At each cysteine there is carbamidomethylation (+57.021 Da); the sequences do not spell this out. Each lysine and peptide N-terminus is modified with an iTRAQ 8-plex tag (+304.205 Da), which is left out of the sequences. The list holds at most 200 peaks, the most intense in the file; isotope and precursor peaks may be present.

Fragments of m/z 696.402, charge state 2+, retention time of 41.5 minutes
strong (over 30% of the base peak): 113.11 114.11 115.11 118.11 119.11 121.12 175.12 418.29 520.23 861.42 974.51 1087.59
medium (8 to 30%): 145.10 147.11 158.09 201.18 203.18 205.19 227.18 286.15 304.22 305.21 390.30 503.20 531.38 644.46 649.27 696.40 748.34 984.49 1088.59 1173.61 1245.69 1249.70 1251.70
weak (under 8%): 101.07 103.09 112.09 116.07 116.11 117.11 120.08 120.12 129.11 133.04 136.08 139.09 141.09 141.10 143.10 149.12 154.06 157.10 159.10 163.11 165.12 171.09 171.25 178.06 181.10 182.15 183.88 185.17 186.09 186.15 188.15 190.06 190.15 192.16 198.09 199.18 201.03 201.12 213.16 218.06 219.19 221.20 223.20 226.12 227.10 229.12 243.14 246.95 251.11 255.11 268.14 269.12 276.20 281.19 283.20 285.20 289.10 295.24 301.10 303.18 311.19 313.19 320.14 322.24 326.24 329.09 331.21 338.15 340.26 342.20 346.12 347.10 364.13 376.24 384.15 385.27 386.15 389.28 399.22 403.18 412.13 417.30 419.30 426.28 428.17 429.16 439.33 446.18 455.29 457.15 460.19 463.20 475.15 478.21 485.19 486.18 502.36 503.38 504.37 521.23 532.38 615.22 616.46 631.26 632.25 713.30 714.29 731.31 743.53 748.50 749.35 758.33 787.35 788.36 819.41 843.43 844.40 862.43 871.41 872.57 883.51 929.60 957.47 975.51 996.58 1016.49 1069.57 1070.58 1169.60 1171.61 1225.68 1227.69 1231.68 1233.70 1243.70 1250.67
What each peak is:
immonium Q 101.07
immonium R-NH3 112.09
reporter 113.11
reporter 114.11
reporter 115.11
reporter 116.11
reporter 117.11
reporter 118.11
reporter 119.11
reporter 120.12
reporter 121.12
immonium R 129.11
immonium C(cam) 133.04
y1-NH3 158.09
y1 175.12
internal IV-CO 185.17
internal GC-CO 190.06
internal II-CO 199.18
internal VE-CO 201.12
internal IV 213.16
internal GC 218.06
internal II 227.18
internal VE 229.12
y2-NH3 286.15
internal CQ 289.10
y2 303.18
internal IIV 326.24
internal EGC-H2O 329.09
internal IVE 342.20
internal GCQ 346.12
internal EGC 347.10
a1 390.30
internal IVEG 399.22
b1 418.29
b1 M+1 419.30
y3-NH3 446.18
internal IIVE 455.29
y3 463.20
y4-NH3 503.20
a2 503.38
y4 520.23
y4 M+1 521.23
b2 531.38
b2 M+1 532.38
a3 616.46
y5-H2O 631.26
y5-NH3 632.25
b3 644.46
y5 649.27
precursor^2 696.40
y6-NH3 731.31
b4 743.53
y6 748.34
y6 M+1 749.35
y7-NH3 844.40
y7 861.42
y7 M+1 862.43
b5 872.57
b6 929.60
y8-NH3 957.47
y8 974.51
y8 M+1 975.51
Proposed sequence: LIIVEGCQR, weak, 50% or LLIVEGCQR, weak, 50%
The sequence fits with Ile and with Leu.
Observed mass: 1390.789 Da

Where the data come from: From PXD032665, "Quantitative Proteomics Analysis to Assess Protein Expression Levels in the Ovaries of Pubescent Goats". The sample originates from Capra hircus. Conditions of this sample: strain: Anhui white goat; material: ovary; itraq mix: prepubertal and pubertal ovaries. Cleaved with trypsin. Instrument of acquisition: Q Exactive HF.